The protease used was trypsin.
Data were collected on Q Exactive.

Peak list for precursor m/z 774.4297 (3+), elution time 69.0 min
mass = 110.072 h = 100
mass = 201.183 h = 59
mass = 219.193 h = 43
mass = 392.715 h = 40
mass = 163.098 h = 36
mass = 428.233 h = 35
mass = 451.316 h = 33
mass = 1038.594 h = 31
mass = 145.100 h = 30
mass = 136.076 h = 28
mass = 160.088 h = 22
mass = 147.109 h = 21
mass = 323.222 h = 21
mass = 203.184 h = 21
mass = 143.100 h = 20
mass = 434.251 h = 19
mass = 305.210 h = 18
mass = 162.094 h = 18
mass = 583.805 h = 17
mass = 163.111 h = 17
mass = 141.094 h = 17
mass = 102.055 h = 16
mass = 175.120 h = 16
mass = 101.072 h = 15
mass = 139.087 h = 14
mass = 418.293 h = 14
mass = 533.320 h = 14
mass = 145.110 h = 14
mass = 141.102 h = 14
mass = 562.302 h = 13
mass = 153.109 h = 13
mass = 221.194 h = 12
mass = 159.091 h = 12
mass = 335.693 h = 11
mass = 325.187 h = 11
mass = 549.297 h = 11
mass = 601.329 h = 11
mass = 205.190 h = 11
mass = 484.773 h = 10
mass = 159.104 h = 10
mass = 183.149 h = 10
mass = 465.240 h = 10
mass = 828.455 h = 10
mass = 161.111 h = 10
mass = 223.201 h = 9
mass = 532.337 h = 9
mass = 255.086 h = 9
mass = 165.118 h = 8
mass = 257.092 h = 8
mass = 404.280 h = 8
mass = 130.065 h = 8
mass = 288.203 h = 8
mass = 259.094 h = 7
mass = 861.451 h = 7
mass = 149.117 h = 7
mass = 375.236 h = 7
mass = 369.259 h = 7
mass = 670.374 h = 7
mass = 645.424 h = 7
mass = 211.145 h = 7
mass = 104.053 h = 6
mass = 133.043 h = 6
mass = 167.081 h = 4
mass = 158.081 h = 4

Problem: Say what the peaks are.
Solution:
- 110.072: imm(H)
- 392.715: b4^2
- 428.233: b5^2
- 1038.594: y9
- 305.210: intact tag
- 583.805: b8-18^2
- 102.055: imm(E)
- 175.120: y1
- 418.293: b1
- 533.320: b2
- 335.693: b3^2
- 325.187: int PLN
- 549.297: b7^2
- 601.329: y5
- 484.773: b6^2
- 828.455: y7
- 288.203: y2
- 375.236: y3
- 670.374: b3

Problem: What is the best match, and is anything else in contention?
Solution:
1) (itraq8)-LDHNALESVPLNLPESLR 0.99

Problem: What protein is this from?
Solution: Mimecan (OGN, P20774), residues 220 to 237.

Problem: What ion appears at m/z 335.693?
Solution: You are looking at b3^2 at m/z 335.693, which corresponds to the first 3 residues (LDH), charge 2+.

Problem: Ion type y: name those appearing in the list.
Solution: y1, y2, y3, y5, y7 and y9.